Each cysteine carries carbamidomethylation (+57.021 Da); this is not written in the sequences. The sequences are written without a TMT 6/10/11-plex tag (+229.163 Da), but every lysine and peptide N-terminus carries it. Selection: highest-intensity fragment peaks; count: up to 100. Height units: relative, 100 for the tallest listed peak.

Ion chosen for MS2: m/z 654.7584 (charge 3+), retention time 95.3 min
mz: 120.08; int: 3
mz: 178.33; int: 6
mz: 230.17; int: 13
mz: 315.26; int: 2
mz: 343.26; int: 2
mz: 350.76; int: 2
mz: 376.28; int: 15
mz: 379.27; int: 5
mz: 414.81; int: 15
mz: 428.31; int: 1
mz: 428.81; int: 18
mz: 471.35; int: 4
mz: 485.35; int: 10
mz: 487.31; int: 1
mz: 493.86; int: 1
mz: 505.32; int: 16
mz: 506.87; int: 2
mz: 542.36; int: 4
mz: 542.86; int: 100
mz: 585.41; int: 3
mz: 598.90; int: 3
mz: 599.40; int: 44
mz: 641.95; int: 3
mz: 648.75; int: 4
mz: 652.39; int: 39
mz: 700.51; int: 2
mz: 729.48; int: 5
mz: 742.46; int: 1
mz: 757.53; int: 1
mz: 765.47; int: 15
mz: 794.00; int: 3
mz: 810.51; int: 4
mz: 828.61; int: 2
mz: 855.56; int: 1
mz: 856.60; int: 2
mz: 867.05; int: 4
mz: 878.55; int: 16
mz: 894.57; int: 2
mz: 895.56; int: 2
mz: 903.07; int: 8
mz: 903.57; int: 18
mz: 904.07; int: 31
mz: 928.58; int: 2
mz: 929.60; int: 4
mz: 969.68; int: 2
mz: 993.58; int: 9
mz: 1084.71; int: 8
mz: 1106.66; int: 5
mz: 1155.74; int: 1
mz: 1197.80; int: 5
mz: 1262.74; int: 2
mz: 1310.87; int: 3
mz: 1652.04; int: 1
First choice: LKGVIDLIFEK
Probability: 99%
Lower-ranked matches: -
PTMs: only the fixed ones
Chemical formula: C85[13C]12H163N16[15N]3O22
Calculated mass: 1961.2534 Da
Bond coverage: 10 of 10
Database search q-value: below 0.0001
Source protein: Eukaryotic translation initiation factor 4 gamma 1 (EIF4G1, Q04637)
Taxon: Homo sapiens
Precursor neutral mass: 1961.253 Da
Residues whose order the peaks leave open: none
Annotated peaks: immonium F (120.08) | whole tag (230.17) | a1 (315.26) | b1 (343.26) | b2++ (350.76) | y1 (376.28) | b3++ (379.27) | b4++ (428.81) | b5++ (485.35) | y2-H2O (487.31) | y2 (505.32) | b6++ (542.86) | b7++ (599.40) | precursor-H2O+++ (648.75) | y3 (652.39) | b2 (700.51) | b9++ (729.48) | b3 (757.53) | y4 (765.47) | b10++ (794.00) | y10++ (810.51) | a4 (828.61) | b4 (856.60) | y5 (878.55) | y6 (993.58) | b6 (1084.71) | y7 (1106.66) | b7 (1197.80) | b8 (1310.87)

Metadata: Biological source: Homo sapiens. Proteolysis was carried out with trypsin. The spectra come from Orbitrap Fusion Lumos, and fragmentation was by HCD.